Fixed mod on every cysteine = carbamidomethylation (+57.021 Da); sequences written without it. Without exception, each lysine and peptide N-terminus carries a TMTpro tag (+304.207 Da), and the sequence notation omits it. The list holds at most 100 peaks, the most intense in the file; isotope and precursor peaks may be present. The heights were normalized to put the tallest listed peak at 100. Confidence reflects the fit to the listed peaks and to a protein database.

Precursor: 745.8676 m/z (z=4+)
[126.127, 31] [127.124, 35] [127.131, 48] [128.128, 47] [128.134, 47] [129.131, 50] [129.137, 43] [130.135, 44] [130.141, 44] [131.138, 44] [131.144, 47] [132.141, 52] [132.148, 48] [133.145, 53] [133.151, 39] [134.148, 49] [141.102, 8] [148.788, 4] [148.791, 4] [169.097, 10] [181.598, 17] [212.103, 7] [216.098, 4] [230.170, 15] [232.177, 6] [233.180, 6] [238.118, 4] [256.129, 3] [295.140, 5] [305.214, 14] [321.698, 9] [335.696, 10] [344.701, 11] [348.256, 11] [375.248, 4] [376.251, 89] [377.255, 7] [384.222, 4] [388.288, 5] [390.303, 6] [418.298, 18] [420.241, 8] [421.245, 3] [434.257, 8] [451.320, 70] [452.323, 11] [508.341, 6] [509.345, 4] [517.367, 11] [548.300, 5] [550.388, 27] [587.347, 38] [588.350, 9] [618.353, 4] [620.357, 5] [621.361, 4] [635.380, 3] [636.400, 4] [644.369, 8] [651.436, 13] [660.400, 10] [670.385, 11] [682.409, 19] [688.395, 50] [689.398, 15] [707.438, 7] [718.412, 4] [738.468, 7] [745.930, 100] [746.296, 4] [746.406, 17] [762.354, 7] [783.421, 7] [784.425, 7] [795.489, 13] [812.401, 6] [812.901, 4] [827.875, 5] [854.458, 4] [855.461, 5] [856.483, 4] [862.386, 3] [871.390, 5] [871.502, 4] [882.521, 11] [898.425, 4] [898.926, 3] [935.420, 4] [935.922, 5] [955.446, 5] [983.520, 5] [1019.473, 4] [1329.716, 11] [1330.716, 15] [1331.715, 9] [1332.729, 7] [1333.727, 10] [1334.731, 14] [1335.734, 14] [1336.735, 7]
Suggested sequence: unknown
Precursor neutral mass: 2979.441 Da

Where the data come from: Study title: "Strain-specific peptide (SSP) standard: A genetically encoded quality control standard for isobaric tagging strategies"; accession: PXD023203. Biological source: Mus musculus. Sample conditions: material: liver; mixed channels: liver from 8 mouse strains (129S1/SvImJ, A/J, C57BL/6J, CAST/EiJ, NOD/ShiLtJ, NZO/HlLtJ, PWK/PhJ, WSB/EiJ). Digested with trypsin. Tandem mass spectra were obtained on Orbitrap Eclipse by means of HCD fragmentation.